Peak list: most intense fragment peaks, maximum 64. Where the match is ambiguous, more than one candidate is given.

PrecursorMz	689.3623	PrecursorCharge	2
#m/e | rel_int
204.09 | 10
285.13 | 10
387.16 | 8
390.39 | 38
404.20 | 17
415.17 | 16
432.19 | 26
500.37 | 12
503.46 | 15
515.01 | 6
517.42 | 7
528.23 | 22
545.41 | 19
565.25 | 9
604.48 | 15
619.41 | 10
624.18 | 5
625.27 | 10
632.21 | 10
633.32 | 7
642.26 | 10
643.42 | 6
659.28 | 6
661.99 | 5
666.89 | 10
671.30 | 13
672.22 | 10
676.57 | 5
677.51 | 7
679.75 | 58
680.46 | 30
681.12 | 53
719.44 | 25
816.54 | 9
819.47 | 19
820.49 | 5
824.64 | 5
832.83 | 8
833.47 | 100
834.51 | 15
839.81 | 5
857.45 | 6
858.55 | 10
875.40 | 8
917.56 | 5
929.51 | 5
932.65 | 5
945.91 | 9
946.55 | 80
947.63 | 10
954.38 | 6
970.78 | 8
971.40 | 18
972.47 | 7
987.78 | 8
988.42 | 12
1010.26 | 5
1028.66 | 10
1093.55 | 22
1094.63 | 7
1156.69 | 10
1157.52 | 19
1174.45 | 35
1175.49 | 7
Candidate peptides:
- LGNFINSELWGK, 99%
Theoretical neutral mass: 1376.7089 Da
Precursor error: +0.9 ppm
Backbone bonds with an ion: 9 of 11
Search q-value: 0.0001
Neutral mass: 1376.710 Da
Ions assigned: 833.47 y7; 946.55 y8; 390.39 y3; 1174.45 b10; 680.46 prec-18^2; 432.19 b4; 719.44 y6; 528.23 b5-17; 1093.55 y9; 1157.52 b10-17; 545.41 b5; 971.40 b9-17; 404.20 a4; 415.17 b4-17; 604.48 y10^2; 834.51 y7 M+1; 503.46 y4; 988.42 b9; 858.55 b8-17; 632.21 y5; 642.26 b6-17; 204.09 y2; 947.63 y8 M+1; 1156.69 b10-18; 285.13 b3; 875.40 b8; 517.42 a5; 972.47 b9-17 M+1; 1175.49 b10 M+1; 1094.63 y9 M+1; 857.45 b8-18; 659.28 b6; 929.51 y8-17

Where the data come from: The study covers Bathymodiolus thermophilus and Bathymodiolus azoricus. Sample details: material: gill tissue. Peptides were generated by digestion with trypsin. Fragment tolerance: 0.5 m/z.